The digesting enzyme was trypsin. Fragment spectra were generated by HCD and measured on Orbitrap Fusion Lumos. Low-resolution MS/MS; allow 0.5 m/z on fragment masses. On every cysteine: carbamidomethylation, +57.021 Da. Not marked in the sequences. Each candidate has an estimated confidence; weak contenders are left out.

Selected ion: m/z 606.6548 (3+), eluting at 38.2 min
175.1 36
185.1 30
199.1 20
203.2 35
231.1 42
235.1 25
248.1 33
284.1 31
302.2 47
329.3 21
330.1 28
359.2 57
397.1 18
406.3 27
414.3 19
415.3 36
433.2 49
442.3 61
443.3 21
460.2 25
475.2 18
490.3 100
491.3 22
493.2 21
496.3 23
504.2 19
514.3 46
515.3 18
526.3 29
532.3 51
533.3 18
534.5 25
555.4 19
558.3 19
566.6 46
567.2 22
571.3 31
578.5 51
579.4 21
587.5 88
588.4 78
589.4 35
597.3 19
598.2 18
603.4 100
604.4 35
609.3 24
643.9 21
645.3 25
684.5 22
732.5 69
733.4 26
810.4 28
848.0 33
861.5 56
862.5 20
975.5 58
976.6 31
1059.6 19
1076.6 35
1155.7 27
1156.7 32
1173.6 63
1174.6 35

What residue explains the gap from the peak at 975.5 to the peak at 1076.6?
gap=101.1; residue=threonine (T); residue mass=101.0

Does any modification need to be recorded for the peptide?
No.

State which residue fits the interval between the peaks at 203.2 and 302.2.
The gap amounts to 99.0; the matching residue is valine (V) at residue mass 99.1.

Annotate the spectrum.
- 175.1: y1
- 359.2: y3
- 490.3: y4
- 603.4: y5
- 732.5: y6
- 861.5: y7
- 975.5: y8
- 1076.6: y9
- 1173.6: y10
- 587.5: y10^2
- 643.9: y11^2
- 203.2: b2
- 302.2: b3
- 433.2: b4
- 532.3: b5
- 645.3: b6
- 1059.6: y9-NH3
- 684.5: y12-H2O^2
- 185.1: b2-H2O
- 415.3: b4-H2O
- 514.3: b5-H2O
- 491.3: y4 iso1
- 515.3: b5-H2O iso1
- 533.3: b5 iso1
- 604.4: y5 iso1
- 733.4: y6 iso1
- 862.5: y7 iso1
- 976.6: y8 iso1
- 1174.6: y10 iso1

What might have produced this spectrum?
TTVMVIPTNEELMIAR (almost certain)

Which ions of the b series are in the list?
b2, b3, b4, b5 and b6.